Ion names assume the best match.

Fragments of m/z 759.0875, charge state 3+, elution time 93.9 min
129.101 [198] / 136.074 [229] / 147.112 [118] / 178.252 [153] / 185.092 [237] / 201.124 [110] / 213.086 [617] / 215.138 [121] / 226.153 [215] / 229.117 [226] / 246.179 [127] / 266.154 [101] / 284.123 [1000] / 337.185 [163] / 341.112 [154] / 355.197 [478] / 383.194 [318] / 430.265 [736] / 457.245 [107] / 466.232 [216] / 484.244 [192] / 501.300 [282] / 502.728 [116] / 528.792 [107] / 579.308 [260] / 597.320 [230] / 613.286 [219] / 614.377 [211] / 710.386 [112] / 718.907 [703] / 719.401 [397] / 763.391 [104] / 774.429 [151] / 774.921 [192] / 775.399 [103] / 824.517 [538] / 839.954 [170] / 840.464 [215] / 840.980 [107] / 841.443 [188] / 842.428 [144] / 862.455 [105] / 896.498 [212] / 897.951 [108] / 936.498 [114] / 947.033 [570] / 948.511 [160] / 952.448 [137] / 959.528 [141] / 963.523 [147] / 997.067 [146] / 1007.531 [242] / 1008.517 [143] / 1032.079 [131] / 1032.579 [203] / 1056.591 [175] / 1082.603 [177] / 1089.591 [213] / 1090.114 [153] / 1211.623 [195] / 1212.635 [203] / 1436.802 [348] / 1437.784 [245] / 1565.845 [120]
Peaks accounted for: 147.112 y1, 246.179 y2, 430.265 y4, 501.300 y5, 614.377 y6, 824.517 y8, 1082.603 y10, 1211.623 y11, 1436.802 y13, 718.907 y13^2, 1565.845 y14, 839.954 y15^2, 896.498 y16^2, 947.033 y17^2, 1032.079 y19^2, 1089.591 y20^2, 213.086 b2, 284.123 b3, 383.194 b4, 484.244 b5, 597.320 b6, 936.498 b9, 129.101 y1-18, 710.386 y13-17^2, 774.429 y14-18^2, 774.921 y14-17^2, 466.232 b5-18, 579.308 b6-18, 185.092 a2, 355.197 a4, 201.124 internal VT, 215.138 internal TI, 226.153 internal PK, 1032.579 y19^2+i, 1212.635 y11+i
Assignment: PDAVTIIEPKEEEPILAPSVK (0.99)
Error: +2.1 ppm | Bond coverage: 17 of 20 | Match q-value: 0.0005 | Measured neutral mass: 2274.241 Da | Termini: one end was not made by the enzyme

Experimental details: Sample details: organism: Saccharomyces cerevisiae. The digest was prepared with trypsin. Fragmentation was done with HCD.